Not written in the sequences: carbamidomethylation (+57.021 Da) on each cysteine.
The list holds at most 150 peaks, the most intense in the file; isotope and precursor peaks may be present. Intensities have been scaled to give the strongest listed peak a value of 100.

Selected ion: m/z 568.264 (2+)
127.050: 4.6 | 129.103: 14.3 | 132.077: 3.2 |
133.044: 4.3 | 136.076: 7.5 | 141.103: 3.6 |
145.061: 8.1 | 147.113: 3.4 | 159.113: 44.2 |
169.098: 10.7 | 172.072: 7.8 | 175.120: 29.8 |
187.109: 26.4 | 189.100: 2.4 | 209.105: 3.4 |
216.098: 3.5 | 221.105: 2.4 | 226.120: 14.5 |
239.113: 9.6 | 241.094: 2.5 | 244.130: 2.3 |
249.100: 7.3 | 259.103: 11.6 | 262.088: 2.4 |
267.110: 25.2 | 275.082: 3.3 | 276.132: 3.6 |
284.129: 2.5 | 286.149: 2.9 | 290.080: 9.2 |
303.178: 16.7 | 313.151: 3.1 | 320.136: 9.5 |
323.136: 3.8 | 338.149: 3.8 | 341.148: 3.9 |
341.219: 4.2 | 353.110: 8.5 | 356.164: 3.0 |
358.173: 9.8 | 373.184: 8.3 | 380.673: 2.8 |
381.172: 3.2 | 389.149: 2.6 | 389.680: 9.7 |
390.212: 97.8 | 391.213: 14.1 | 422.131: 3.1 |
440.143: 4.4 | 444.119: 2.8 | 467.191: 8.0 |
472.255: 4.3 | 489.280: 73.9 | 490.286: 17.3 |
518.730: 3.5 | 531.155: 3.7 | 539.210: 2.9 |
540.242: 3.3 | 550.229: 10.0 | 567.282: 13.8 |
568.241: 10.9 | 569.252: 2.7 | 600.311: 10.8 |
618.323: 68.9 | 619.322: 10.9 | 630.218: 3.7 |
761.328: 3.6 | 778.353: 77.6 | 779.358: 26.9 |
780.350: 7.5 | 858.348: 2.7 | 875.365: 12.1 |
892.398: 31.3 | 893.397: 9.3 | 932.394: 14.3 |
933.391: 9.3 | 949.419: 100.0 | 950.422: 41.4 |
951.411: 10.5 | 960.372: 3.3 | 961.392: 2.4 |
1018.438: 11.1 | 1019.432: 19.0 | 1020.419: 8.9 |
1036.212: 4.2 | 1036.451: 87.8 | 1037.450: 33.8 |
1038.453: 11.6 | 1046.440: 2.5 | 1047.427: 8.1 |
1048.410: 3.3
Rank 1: VSGNCEVSQR [0.99]
Modified residues: only the fixed ones | Formula: C43H74N16O18S | Calculated mass: 1134.5088 Da | Explained intensity: 81% | Cleavages seen: 9 of 9 | Neutral mass: 1134.513 Da | Residues the ladder does not order: none
Interpreted peaks:
- 949.419: y8
- 390.212: y3
- 1036.451: y9
- 778.353: y6
- 489.280: y4
- 618.323: y5
- 159.113: a2
- 950.422: y8 M+1
- 1037.450: y9 M+1
- 892.398: y7
- 175.120: y1
- 779.358: y6 M+1
- 187.109: b2
- 1019.432: y9-17
- 490.286: y4 M+1
- 303.178: y2
- 226.120: b3-18
- 932.394: y8-17
- 391.213: y3 M+1
- 875.365: y7-17
- 259.103: internal SGN
- 1038.453: y9 M+2
- 1018.438: y9-18
- 619.322: y5 M+1
- 600.311: y5-18
- 169.098: b2-18
- 358.173: b4
- 389.680: y6(2+)
- 893.397: y7 M+1
- 933.391: y8-17 M+1
- 290.080: internal CE
- 373.184: y3-17
- 145.061: internal SG
- 172.072: internal GN
- 127.050: internal SG-18
- 133.044: Imm-C(cam)
- 472.255: y4-17
- 341.148: b4-17
- 630.218: b6-17
- 761.328: y6-17
- 216.098: internal SQ
- 518.730: y9(2+)
- 275.082: internal NC
- 286.149: y2-17
- 380.673: y6-18(2+)
- 389.149: internal CEV
- 241.094: internal SGN-18
- 262.088: internal CE-28
- 244.130: b3

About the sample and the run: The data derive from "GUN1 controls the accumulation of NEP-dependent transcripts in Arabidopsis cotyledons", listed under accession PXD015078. The material is from Arabidopsis thaliana. Experimental condition: strain: Col-0; genotype: wild type; material: seedlings (cotyledons); treatment: none (no lincomycin); time: 6 days after sowing; extract: soluble protein fraction. The proteins were cleaved with trypsin. Spectrometer: Q Exactive.